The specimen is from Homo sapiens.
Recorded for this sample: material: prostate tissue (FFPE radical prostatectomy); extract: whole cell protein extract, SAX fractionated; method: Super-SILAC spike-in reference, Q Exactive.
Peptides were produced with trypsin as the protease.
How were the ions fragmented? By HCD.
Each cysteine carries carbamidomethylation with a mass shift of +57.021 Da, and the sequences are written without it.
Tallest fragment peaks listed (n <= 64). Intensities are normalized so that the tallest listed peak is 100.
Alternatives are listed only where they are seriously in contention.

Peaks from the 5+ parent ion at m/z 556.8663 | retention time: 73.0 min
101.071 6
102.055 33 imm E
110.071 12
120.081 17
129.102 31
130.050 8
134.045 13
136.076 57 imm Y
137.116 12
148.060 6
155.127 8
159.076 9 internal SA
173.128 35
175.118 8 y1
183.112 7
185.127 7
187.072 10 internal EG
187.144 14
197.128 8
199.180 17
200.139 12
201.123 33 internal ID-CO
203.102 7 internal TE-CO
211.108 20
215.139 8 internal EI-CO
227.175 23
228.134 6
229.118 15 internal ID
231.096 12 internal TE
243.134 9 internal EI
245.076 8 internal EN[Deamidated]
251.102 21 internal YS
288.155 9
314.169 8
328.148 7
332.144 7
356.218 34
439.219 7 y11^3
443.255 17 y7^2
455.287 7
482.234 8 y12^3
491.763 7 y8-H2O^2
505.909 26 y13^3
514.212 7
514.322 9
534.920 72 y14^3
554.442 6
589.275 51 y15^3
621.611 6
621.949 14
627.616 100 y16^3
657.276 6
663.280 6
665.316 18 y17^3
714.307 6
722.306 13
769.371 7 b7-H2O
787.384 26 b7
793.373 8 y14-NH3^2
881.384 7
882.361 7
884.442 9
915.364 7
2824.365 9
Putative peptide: LKTEEGEIDYSAEEGEN[Deamidated]RREATPR [highly likely, 85%]
Modified residues: deamidation on N17
Mass error: +2.0 ppm
Explained intensity: 56%